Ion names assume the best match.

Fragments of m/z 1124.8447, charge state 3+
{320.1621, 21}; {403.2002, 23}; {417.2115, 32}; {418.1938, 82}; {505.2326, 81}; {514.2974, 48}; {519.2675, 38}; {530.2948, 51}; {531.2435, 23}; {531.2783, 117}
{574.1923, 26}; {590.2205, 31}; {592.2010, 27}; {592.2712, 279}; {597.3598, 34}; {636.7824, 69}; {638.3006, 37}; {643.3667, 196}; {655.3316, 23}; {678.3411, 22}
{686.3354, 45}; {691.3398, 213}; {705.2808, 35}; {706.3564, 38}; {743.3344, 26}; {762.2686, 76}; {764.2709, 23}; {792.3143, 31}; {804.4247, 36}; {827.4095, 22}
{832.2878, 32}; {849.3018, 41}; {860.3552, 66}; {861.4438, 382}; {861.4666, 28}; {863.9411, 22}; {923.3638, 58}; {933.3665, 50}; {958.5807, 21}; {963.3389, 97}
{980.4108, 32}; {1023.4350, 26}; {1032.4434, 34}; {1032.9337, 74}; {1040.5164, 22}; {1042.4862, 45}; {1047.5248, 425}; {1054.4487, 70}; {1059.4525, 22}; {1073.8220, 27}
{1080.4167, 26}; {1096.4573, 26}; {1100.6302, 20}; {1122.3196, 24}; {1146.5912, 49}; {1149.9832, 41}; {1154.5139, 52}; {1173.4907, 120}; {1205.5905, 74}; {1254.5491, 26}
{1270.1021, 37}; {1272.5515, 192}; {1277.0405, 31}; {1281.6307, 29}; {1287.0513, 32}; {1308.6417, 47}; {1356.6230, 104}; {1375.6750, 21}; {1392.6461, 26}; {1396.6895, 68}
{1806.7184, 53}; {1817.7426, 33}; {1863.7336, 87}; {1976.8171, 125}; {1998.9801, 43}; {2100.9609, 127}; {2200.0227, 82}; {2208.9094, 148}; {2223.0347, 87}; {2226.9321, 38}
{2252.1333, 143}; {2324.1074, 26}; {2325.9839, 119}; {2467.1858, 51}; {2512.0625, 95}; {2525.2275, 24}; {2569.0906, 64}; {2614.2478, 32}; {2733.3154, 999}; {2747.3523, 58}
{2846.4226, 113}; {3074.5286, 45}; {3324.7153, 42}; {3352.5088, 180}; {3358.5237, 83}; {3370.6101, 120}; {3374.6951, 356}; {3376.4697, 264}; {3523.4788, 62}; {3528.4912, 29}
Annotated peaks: [(505.2326, "y4"), (590.2205, "b5"), (592.2712, "y5"), (655.3316, "y11++"), (691.3398, "y6"), (762.2686, "b7"), (804.4247, "y7"), (827.4095, "y15++"), (849.3018, "b8"), (861.4438, "y8"), (963.3389, "b10"), (1042.4862, "y19-NH3++"), (1047.5248, "y9"), (1146.5912, "y10"), (1173.4907, "b12"), (1205.5905, "y22++"), (1254.5491, "b13-H2O"), (1272.5515, "b13"), (1396.6895, "y12"), (1806.7184, "b18"), (1863.7336, "b19"), (1976.8171, "b20"), (2100.9609, "y19"), (2200.0227, "y20"), (2208.9094, "b22-H2O"), (2226.9321, "b22"), (2325.9839, "b23"), (2467.1858, "y23"), (2512.0625, "b24"), (2569.0906, "b25")]
Top hit: VDSC[Carbamidomethyl]QGDSGGPLVC[Carbamidomethyl]TDASGLSYVWGIVSWGDK, confident
Calculated monoisotopic mass: 3371.5075 Da | Precursor error: +1.4 ppm | Explained intensity: 40% | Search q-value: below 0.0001 | Precursor neutral mass: 3371.512 Da

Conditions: Peptides were produced with trypsin as the protease. MS instrument: timsTOF Pro.